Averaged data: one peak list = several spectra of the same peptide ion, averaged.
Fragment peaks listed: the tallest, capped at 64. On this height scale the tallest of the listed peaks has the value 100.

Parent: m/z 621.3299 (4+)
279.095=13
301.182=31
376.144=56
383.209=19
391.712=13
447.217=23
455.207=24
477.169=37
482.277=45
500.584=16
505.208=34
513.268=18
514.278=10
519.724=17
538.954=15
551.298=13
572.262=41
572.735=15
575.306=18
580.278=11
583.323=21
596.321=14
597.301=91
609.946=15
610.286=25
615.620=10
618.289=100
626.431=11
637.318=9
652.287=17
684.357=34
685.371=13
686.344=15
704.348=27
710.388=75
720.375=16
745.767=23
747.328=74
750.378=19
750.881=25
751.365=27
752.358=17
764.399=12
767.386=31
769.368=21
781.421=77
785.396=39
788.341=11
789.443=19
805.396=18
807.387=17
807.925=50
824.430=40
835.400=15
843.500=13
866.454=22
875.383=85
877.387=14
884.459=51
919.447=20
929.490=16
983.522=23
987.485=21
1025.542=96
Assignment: TKPEDLTVVPDYVPFPTTVAHR (0.90)
Calculated mass: 2481.2904 Da | Bonds covered: 9 of 21
Identified fragments: 383.209 = y3+, 482.277 = y4+, 583.323 = y5+, 781.421 = y7+, 1025.542 = y9+, 513.268 = y9++, 750.378 = y13++, 500.584 = y13+++, 684.357 = b6+, 785.396 = b7+, 884.459 = b8+, 983.522 = b9+, 764.399 = y7-NH3+, 767.386 = b7-H2O+, 866.454 = b8-H2O+, 720.375 = b13-H2O++, 769.368 = b14-NH3++, 376.144 = int(PDY), 447.217 = int(FPTT), 455.207 = int(PEDL), 572.262 = int(PDYVP), 685.371 = b6+ 13C, 750.881 = y13++ 13C

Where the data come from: The sample was taken from Zea mays. Fragmentation type: CID.